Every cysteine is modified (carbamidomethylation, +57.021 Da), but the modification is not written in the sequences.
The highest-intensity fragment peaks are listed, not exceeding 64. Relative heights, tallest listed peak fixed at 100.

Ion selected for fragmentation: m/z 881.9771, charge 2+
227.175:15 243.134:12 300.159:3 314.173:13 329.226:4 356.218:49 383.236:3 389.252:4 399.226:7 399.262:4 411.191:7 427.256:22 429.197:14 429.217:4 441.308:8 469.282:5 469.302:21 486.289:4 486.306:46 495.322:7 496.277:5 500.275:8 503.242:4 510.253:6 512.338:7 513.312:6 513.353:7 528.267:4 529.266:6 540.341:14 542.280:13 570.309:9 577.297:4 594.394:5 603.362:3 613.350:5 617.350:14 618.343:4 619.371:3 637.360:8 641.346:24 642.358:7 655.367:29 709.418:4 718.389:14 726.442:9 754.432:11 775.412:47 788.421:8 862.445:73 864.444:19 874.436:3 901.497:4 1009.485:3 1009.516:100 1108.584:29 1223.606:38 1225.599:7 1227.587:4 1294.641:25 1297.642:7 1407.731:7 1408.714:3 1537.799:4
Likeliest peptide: LIELADVFSGTMPLTR
Match confidence: 0.99
Competing matches: nothing close
Molecular formula: C79H131N19O24S
Precursor mass error: +3.5 ppm
Explained intensity: 73%
Backbone bonds with an ion: 12 of 15
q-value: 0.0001
Fragment ions: y9 at 1009.516; y8 at 862.445; b3 at 356.218; y7 at 775.412; y4 at 486.306; y11 at 1223.606; b6 at 655.367; y10 at 1108.584; y12 at 1294.641; internal IELA at 427.256; b4 at 469.302; b2 at 227.175; y5 at 617.350; y6 at 718.389; b5 at 540.341; internal ELAD at 429.197; internal ELA at 314.173; internal IE at 243.134; b7 at 754.432; a7 at 726.442; a4 at 441.308; b6-H2O at 637.360; y13 at 1407.731; internal LADV at 399.226; y4-NH3 at 469.282; y3 at 389.252; b8 at 901.497

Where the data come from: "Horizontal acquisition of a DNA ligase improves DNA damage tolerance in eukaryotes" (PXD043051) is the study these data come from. Sample source (organism): Adineta vaga. The digesting enzyme was trypsin. The instrument used was timsTOF Pro.